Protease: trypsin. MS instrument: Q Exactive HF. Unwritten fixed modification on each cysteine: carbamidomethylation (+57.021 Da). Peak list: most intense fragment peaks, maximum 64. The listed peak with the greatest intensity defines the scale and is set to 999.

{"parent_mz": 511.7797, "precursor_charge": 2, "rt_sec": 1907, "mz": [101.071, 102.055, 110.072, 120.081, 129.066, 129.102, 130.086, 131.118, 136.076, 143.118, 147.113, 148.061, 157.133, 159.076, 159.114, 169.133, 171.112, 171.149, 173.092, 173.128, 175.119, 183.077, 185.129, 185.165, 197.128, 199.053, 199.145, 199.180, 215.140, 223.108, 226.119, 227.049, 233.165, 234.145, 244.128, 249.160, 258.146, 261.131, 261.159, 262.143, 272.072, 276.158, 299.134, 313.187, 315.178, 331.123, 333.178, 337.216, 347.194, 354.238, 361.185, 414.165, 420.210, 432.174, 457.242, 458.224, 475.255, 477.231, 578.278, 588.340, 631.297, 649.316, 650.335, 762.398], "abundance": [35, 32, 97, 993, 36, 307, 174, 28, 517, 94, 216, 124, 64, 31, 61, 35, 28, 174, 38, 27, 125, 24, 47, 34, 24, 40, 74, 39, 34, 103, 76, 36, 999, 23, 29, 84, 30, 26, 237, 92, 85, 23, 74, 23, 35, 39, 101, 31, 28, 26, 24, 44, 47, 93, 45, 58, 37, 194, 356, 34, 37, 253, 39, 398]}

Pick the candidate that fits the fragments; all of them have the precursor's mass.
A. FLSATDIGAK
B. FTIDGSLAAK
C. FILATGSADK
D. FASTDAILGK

C, namely FILATGSADK. The matched b and y ions number 3 for A, 2 for B, 9 for C and 1 for D.

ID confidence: almost certain
Assigned peaks:
* 147.113 = y1
* 262.143 = y2
* 333.178 = y3
* 420.210 = y4
* 477.231 = y5
* 578.278 = y6
* 649.316 = y7
* 762.398 = y8
* 261.159 = b2
* 129.102 = y1-H2O
* 130.086 = y1-NH3
* 244.128 = y2-H2O
* 233.165 = a2
* 157.133 = internal LA-CO
* 159.076 = internal TG
* 173.092 = internal AT
* 185.129 = internal LA
* 331.123 = internal GSAD
* 120.081 = Imm-F